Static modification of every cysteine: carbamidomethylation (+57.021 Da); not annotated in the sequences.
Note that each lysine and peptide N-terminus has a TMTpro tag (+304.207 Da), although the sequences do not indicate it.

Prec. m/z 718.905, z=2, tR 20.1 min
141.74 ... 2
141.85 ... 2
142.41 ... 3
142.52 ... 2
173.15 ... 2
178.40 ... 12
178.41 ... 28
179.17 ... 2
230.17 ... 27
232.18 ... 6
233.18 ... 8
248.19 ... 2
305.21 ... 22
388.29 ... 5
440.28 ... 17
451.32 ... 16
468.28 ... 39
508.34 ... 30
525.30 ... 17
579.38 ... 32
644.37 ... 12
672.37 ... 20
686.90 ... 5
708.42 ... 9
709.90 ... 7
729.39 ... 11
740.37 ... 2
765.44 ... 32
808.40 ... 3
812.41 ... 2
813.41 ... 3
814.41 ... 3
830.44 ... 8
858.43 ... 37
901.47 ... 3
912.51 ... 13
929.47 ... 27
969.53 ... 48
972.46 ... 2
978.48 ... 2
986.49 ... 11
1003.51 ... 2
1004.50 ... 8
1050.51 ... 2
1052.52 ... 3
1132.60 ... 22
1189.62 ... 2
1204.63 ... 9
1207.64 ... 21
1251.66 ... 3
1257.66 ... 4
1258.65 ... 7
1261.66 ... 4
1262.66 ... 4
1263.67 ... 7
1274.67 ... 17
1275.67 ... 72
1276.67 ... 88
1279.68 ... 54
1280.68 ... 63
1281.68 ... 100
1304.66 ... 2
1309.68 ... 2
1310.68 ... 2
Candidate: YGFGEAGK (confidence 99%)
Intensity explained: 40%
Bond coverage: 7 of 7
Protein match: Peptidyl-prolyl cis-trans isomerase FKBP5 (FKBP5, Q13451)
Species: Homo sapiens
Order not fixed by the main ion series: none
Annotated peaks: 305.21 -> intact tag, 440.28 -> a1+, 451.32 -> y1+, 468.28 -> b1+, 508.34 -> y2+, 525.30 -> b2+, 579.38 -> y3+, 644.37 -> a3+, 672.37 -> b3+, 708.42 -> y4+, 709.90 -> prec-H2O++, 729.39 -> b4+, 765.44 -> y5+, 830.44 -> a5+, 858.43 -> b5+, 901.47 -> a6+, 912.51 -> y6+, 929.47 -> b6+, 969.53 -> y7+, 986.49 -> b7+

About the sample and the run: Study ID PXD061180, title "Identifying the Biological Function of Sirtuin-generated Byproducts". Origin (species): Homo sapiens. Sample conditions: strain: HCT116; material: cell lysate; extract: soluble fraction after 48-58 °C heat gradient; multiplexed treatments: water control, O-acetyl-ADP-ribose, ADP-ribose, nicotinamide, NAD, AMP (1 mM each). The protease used was trypsin. Note that the data were acquired on Orbitrap Fusion Lumos with HCD fragmentation.